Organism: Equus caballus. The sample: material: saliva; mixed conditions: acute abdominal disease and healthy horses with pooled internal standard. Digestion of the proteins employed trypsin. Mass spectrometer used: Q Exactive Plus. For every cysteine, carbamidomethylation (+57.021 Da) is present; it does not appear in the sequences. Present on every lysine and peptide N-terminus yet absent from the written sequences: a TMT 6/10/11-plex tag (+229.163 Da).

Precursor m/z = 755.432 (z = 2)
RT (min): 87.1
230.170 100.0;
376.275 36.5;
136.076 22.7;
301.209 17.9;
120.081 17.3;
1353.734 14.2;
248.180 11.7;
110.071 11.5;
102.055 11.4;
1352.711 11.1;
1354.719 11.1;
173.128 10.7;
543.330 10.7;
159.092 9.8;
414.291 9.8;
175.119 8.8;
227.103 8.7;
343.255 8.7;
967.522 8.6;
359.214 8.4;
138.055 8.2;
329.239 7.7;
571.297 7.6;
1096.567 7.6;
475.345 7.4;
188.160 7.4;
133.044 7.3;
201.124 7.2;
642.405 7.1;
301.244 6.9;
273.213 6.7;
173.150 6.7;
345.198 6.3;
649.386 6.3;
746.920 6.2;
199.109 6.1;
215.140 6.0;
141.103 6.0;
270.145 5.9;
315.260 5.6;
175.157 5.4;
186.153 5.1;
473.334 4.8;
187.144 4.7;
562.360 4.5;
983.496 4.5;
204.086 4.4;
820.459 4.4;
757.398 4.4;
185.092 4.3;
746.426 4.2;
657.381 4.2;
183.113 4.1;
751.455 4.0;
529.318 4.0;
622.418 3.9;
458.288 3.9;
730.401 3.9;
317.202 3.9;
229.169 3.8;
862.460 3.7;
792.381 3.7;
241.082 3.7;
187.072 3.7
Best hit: ALEFGNSWK (90%)
Modifications: only the fixed ones
Formula: C65[13C]8H110N14[15N]2O18
Bond coverage: 7 of 8
Assignments: y1+ (376.275), y2+ (562.360), y3+ (649.386), y5+ (820.459), y6+ (967.522), y7+ (1096.567), b1+ (301.209), b2+ (414.291), b3+ (543.330), a1+ (273.213), p-H2O++ (746.426), p-NH3++ (746.920), immonium E (102.055), immonium F (120.081), immonium W (159.092), cleaved tag (230.170)